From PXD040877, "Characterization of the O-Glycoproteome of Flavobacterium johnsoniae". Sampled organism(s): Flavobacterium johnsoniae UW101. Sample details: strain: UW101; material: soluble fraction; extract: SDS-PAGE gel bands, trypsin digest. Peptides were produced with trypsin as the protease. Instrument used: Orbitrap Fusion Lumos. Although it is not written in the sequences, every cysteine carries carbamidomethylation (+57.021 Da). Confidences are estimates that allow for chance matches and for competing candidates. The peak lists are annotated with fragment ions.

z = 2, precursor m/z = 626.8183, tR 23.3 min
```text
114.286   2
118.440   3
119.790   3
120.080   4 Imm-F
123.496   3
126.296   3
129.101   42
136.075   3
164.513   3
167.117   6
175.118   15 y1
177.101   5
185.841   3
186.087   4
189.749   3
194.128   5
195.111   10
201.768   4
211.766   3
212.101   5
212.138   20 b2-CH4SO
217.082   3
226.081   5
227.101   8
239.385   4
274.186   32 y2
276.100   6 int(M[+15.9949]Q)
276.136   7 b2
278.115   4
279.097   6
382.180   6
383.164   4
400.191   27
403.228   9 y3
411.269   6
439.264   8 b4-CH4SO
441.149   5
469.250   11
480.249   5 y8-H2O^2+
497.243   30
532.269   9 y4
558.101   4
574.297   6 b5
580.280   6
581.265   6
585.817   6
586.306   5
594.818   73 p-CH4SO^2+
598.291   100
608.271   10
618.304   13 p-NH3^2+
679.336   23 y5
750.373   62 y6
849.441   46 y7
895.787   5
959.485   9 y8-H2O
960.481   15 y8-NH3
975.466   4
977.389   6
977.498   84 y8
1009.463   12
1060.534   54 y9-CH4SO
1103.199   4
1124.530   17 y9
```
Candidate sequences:
1. KM[+15.9949]QVAFEEVR (99%)
Modified residues: oxidation on M2 | Formula: C54H89N15O17S | Precursor mass error: -4.9 ppm | Bond coverage: 9 of 9 | Stretches of unproven order: none